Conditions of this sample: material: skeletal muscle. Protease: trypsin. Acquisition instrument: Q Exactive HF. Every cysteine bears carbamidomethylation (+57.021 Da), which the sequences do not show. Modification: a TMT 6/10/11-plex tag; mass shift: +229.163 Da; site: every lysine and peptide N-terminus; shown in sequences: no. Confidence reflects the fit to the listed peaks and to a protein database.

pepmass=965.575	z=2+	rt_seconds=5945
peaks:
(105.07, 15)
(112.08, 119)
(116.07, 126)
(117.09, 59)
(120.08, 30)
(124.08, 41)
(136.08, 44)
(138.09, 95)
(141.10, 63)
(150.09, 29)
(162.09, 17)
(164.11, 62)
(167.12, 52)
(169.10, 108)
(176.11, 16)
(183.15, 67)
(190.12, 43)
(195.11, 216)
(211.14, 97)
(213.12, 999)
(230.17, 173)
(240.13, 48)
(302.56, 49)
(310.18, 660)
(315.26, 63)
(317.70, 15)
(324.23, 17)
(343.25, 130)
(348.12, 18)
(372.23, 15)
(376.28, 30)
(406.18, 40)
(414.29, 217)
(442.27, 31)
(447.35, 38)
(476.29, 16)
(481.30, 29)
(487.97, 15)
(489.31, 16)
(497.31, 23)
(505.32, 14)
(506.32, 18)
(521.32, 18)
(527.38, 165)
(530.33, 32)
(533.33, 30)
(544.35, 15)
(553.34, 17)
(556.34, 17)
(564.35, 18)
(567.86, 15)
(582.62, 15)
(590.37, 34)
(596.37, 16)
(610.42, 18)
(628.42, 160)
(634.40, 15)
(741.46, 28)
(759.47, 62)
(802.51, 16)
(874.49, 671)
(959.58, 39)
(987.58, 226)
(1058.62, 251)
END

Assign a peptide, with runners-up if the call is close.
IALTMDLAPLLPAAPPP (0.99)

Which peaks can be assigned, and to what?
y1	116.07
internal AP-28	141.10
internal AP	169.10
internal PL-28	183.15
y2-18	195.11
internal PL	211.14
y2	213.12
cleaved tag	230.17
internal PAA	240.13
y3	310.18
a1	315.26
internal PLL	324.23
b1	343.25
internal TMD	348.12
b2	414.29
b3	527.38
b4-18	610.42
b4	628.42
b5-18	741.46
b5	759.47
b6	874.49
a7	959.58
b7	987.58
b8	1058.62